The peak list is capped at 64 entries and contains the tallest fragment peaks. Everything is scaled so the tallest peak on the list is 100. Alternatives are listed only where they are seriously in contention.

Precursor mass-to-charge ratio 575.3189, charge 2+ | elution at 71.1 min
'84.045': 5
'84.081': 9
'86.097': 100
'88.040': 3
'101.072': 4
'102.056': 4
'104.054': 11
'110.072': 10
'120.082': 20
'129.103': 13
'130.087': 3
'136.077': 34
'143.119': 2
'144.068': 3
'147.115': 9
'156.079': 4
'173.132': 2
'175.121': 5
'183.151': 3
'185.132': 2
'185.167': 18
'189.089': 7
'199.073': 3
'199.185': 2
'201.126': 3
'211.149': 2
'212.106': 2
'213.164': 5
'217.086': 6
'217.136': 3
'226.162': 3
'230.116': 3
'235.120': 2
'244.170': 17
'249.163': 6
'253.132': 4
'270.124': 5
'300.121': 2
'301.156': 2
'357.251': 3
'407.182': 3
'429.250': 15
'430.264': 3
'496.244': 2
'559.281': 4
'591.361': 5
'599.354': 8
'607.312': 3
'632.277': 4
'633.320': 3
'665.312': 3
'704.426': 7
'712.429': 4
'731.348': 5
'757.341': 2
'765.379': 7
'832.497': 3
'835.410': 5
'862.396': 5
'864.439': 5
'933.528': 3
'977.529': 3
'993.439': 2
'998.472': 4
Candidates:
  DTTQLFSLPK (confidence 0.99)
Elemental formula: C52H84N12O17; Precursor mass error: +13.5 ppm; Protein's organism: Homo sapiens; Precursor neutral mass: 1148.623 Da
Fragment annotation:
- imm(Q-NH3), 84.045
- imm(K-NH3), 84.081
- imm(L/I), 86.097
- a(1), 88.040
- imm(Q), 101.072
- imm(F), 120.082
- y(1)-H2O, 129.103
- y(1)-NH3, 130.087
- y(1), 147.115
- int SL-CO, 173.132
- a(2), 189.089
- b(2)-H2O, 199.073
- int SL, 201.126
- int TQ-H2O, 212.106
- b(2), 217.086
- int TQ, 230.116
- y(2), 244.170
- b(3)-H2O, 300.121
- y(3), 357.251
- b(5), 559.281
- y(5), 591.361
- y(6), 704.426
- y(7), 832.497
- y(8), 933.528

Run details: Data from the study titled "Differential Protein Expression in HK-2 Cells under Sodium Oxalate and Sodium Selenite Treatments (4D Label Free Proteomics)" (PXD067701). Species sampled: Homo sapiens. The digesting enzyme was trypsin. Precursors were fragmented using HCD; instrument: Q Exactive.